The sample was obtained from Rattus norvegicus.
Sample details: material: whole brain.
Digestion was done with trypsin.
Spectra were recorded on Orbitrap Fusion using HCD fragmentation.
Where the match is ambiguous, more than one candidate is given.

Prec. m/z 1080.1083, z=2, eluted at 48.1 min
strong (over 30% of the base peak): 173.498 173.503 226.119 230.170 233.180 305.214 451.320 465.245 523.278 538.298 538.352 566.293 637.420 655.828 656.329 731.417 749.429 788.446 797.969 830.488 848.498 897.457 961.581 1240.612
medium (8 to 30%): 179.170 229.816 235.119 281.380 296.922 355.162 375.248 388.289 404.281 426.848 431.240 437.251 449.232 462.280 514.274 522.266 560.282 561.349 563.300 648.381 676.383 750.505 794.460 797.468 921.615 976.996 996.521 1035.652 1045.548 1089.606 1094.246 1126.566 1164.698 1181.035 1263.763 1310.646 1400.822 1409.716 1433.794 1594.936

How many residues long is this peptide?
It has 14 residues.

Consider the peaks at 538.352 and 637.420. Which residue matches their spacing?
Gap of 99.068 observed, consistent with residue mass 99.068 for valine (V).

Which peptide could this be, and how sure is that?
1) (tmtpro)-C(cam)TPPHVENAVIVSK(tmtpro), probability 0.99

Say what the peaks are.
305.214 -> cleaved tag | 431.240 -> int(PPHV) | 437.251 -> a1 | 451.320 -> y1 | 465.245 -> b1 | 538.298 -> a2 | 538.352 -> y2 | 560.282 -> int(PPHVE) | 566.293 -> b2 | 637.420 -> y3 | 655.828 -> b9++ | 656.329 -> b9++ 13C | 750.505 -> y4 | 797.468 -> y12++ | 897.457 -> b5 | 996.521 -> b6 | 1310.646 -> b9 | 1409.716 -> b10